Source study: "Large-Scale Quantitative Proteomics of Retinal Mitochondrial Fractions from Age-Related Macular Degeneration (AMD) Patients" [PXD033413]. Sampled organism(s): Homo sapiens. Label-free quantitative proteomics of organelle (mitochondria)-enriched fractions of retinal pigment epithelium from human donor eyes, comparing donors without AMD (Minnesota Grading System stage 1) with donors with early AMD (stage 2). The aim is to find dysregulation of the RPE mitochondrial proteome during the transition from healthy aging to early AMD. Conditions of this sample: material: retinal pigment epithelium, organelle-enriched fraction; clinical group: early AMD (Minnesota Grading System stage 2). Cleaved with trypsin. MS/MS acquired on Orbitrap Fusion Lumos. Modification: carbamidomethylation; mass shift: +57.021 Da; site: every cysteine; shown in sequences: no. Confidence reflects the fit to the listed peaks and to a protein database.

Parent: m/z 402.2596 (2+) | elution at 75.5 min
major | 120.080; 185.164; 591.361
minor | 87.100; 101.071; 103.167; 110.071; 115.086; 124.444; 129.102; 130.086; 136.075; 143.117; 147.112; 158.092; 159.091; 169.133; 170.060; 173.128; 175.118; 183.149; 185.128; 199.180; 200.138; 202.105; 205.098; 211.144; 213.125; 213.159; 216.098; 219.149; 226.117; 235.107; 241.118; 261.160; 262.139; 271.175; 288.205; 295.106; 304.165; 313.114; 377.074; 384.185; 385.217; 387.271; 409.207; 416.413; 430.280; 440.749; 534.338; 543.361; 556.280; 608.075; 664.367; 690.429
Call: LVGFVIR (confidence 0.70); or LVGFVLR (confidence 0.30)
I/L variants: identical fragment masses.
Precursor neutral mass: 802.505 Da
Fragment annotation (best match): F immonium at 120.080, y1-NH3 at 158.092, y1 at 175.118, a2 at 185.164, int(GF) at 205.098, b2 at 213.159, y2-NH3 at 271.175, y2 at 288.205, int(VGF) at 304.165, y3 at 387.271, y4 at 534.338, y5 at 591.361, y6 at 690.429